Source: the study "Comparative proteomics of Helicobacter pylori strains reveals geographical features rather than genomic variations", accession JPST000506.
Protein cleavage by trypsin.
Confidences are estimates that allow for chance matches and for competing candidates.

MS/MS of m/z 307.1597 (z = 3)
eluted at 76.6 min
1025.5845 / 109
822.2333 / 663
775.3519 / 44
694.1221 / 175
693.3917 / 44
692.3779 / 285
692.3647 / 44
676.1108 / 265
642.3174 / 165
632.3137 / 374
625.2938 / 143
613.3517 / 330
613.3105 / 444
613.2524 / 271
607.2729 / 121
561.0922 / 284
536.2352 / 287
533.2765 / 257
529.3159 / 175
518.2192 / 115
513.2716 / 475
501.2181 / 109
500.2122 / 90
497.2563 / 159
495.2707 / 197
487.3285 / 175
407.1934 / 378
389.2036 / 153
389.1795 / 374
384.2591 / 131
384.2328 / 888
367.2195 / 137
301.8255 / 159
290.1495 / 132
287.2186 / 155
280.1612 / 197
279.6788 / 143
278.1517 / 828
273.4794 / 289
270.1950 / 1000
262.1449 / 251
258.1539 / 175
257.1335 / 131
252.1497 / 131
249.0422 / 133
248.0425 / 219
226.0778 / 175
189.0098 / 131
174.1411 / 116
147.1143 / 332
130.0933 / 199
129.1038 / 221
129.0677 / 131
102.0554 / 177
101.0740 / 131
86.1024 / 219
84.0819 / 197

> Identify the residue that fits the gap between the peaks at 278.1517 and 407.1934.
Gap 129.0417: glutamate (E), residue mass 129.0426.

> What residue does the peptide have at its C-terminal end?
Lysine (K)

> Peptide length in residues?
Peptide length = 7 residues.

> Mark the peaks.
102.0554,immonium E
147.1143,y1
278.1517,y2
384.2328,b3
389.1795,y3-H2O
407.1934,y3
513.2716,b4
536.2352,y4
625.2938,b5-NH3
642.3174,b5

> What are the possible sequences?
RLNEEMK
Est. probability: 98%
Alternative assignments: none close